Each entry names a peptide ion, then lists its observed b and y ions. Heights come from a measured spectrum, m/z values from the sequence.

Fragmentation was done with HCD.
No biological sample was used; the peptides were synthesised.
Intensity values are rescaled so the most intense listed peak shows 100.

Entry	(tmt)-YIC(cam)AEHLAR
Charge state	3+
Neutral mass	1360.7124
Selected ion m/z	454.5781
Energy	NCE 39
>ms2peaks
393.234, 100 [b1+]
175.119, 90 [y1+]
359.240, 83 [y3+]
506.318, 83 [b2+]
496.299, 57 [y4+]
246.156, 47 [y2+]
248.653, 39 [y4++]
666.348, 39 [b3+]
625.342, 19 [y5+]
737.385, 19 [b4+]
866.428, 17 [b5+]
696.379, 16 [y6+]
856.409, 6 [y7+]
428.708, 4 [y7++]
485.250, 4 [y8++]

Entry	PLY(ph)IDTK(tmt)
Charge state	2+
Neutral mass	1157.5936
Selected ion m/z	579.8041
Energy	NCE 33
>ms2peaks
376.276, 100 [y1+]
592.350, 90 [y3+]
454.174, 79 [b3+]
705.434, 66 [y4+]
948.464, 66 [y5+]
477.323, 65 [y2+]
211.144, 52 [b2+]
531.278, 30 [y6++]
567.258, 22 [b4+]
682.285, 16 [b5+]
1061.548, 14 [y6+]

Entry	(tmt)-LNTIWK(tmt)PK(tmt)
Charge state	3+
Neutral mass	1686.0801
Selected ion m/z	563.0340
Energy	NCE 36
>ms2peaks
473.328, 100 [y2+]
607.887, 47 [b6++]
672.924, 32 [y7++]
508.836, 26 [y4++]
343.254, 21 [b1+]
558.345, 21 [b3+]
671.429, 21 [b4+]
1016.666, 16 [y4+]
376.276, 11 [y1+]
415.797, 11 [y3++]
457.297, 11 [b2+]
565.379, 11 [y5++]
615.902, 11 [y6++]
830.586, 11 [y3+]
857.508, 11 [b5+]

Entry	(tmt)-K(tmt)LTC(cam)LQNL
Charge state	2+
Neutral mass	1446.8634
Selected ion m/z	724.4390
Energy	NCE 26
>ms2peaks
601.870, 100 [b6++]
658.892, 80 [b7++]
537.841, 23 [b5++]
481.299, 11 [b4++]
246.145, 6 [y2+]
587.428, 6 [b1+]
1074.675, 6 [b5+]
1202.733, 5 [b6+]
374.203, 3 [y3+]
700.512, 3 [b2+]
801.560, 3 [b3+]
961.591, 3 [b4+]
132.102, 1 [y1+]

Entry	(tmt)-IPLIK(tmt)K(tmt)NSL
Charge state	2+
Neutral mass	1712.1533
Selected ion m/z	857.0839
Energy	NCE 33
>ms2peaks
343.254, 100 [b1+]
685.960, 91 [y8++]
1370.914, 59 [y8+]
748.021, 8 [b7++]
791.537, 7 [b8++]
690.999, 6 [b6++]
1047.693, 6 [y5+]
666.475, 5 [b4+]
553.391, 4 [b3+]
690.435, 4 [y4+]
1160.777, 3 [y6+]
440.307, 2 [b2+]
580.892, 2 [y6++]
1023.733, 2 [b5+]
512.370, 1 [b5++]
524.350, 1 [y5++]
1273.861, 1 [y7+]

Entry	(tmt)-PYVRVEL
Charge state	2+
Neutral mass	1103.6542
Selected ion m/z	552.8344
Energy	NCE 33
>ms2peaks
487.287, 100 [b6++]
373.232, 54 [b4++]
490.286, 41 [b2+]
589.355, 26 [b3+]
132.102, 15 [y1+]
778.446, 13 [y6+]
422.766, 12 [b5++]
261.145, 7 [y2+]
516.314, 7 [y4+]
615.382, 5 [y5+]

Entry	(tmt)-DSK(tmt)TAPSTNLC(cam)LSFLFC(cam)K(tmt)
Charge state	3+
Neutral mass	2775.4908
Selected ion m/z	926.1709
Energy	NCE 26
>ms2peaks
917.493, 100 [b13++]
873.977, 93 [b12++]
737.419, 90 [b10++]
683.375, 84 [y3+]
817.435, 80 [b11++]
1047.569, 63 [b15++]
1030.559, 48 [y6+]
991.027, 46 [b14++]
536.306, 45 [y2+]
796.459, 43 [y4+]
680.877, 39 [b9++]
481.290, 36 [b5++]
943.527, 34 [y5+]
908.470, 32 [y13++]
376.276, 24 [y1+]
623.856, 21 [b8++]
1303.674, 18 [y8+]
1121.103, 17 [b16++]
1143.643, 17 [y7+]
573.332, 15 [b7++]
345.197, 14 [b1+]
342.191, 13 [y3++]
188.642, 10 [y1++]

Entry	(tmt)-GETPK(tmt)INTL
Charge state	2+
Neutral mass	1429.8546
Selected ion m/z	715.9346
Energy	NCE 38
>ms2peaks
599.863, 100 [b7++]
486.300, 91 [b5++]
416.234, 84 [b2+]
517.282, 73 [b3+]
542.842, 56 [b6++]
914.587, 56 [y6+]
650.387, 43 [b8++]
287.192, 24 [b1+]
1015.635, 18 [y7+]
971.593, 8 [b5+]
1144.677, 7 [y8+]
233.150, 6 [y2+]
1084.677, 3 [b6+]
347.193, 2 [y3+]
132.102, 1 [y1+]
457.797, 1 [y6++]

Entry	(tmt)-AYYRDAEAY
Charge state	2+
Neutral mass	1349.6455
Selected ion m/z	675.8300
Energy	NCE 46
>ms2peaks
464.271, 100 [b2+]
301.207, 66 [b1+]
627.334, 38 [b3+]
182.081, 37 [y1+]
449.735, 16 [b5++]
724.326, 8 [y6+]
253.118, 7 [y2+]
392.221, 7 [b4++]
887.389, 7 [y7+]
549.775, 3 [b7++]
1050.453, 2 [y8+]